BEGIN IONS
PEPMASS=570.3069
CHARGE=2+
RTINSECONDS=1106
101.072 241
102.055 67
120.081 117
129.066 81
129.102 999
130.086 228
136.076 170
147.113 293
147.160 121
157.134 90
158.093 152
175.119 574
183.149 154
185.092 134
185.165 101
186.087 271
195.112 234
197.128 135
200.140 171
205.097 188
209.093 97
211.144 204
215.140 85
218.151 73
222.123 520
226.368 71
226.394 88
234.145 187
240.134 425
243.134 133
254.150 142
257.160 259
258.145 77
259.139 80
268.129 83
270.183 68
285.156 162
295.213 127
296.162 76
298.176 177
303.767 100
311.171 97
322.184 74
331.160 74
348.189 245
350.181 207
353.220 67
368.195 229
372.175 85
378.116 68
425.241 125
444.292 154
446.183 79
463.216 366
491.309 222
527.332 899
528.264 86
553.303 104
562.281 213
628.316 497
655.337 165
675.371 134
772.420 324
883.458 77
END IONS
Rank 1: (-17.03)-QKQPLVDNSK
Probability: 99%
Mods: cyclisation to pyroglutamate on the N-terminus
Formula: C49H82N14O17
Theoretical neutral mass: 1138.5982 Da
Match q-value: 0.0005
Protein match: peptidylprolyl isomerase (zda, Q7K3D4)
Location: 363-372
Precursor neutral mass: 1138.599 Da
Stretches of unproven order: Q1-K2
Fragment matches:
101.072	imm. Q
129.102	y1-H2O
130.086	y1-NH3
147.113	y1
222.123	b2-H2O
234.145	y2
240.134	b2
331.160	y3-NH3
348.189	y3
350.181	b3-H2O
368.195	b3
425.241	internal-PLVD
446.183	y4-NH3
463.216	y4
562.281	y5
675.371	y6
772.420	y7
883.458	y8-NH3

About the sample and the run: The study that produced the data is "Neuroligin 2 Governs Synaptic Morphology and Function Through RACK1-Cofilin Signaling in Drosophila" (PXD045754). The sample originates from Drosophila melanogaster. Recorded for this sample: extract: affinity pull-down. Proteins were proteolysed with trypsin. Fragment spectra were generated by HCD and measured on Q Exactive.